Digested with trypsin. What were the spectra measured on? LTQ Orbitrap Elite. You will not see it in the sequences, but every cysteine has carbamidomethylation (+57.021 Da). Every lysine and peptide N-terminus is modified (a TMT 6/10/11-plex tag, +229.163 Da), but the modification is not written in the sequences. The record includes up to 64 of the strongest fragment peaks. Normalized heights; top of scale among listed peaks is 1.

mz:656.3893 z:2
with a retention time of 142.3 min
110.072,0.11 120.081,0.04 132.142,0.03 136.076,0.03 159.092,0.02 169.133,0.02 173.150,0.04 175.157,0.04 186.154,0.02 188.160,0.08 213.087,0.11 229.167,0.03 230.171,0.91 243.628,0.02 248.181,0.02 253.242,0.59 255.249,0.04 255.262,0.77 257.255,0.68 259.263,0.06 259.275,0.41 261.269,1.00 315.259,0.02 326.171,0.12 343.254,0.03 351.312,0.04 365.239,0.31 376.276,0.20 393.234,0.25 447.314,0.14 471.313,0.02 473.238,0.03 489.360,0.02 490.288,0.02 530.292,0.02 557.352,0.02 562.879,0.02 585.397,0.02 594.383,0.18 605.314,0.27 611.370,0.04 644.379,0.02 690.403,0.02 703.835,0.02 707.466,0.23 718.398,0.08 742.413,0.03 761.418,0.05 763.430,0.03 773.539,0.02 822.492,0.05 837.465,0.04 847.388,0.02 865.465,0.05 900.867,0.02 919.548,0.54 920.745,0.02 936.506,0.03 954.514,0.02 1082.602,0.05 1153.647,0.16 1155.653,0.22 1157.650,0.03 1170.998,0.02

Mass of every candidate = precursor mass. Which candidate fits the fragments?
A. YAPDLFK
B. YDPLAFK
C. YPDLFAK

Answer C: YPDLFAK.

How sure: fairly confident
Ion assignments:
230.171 → cleaved tag
919.548 → y6
365.239 → a1
605.314 → b3
393.234 → b1
707.466 → y4
376.276 → y1
594.383 → y3
447.314 → y2
326.171 → internal PDL
718.398 → b4
822.492 → y5
865.465 → b5
120.081 → immonium F
473.238 → internal PDLF
136.076 → immonium Y
936.506 → b6
690.403 → a4
490.288 → b2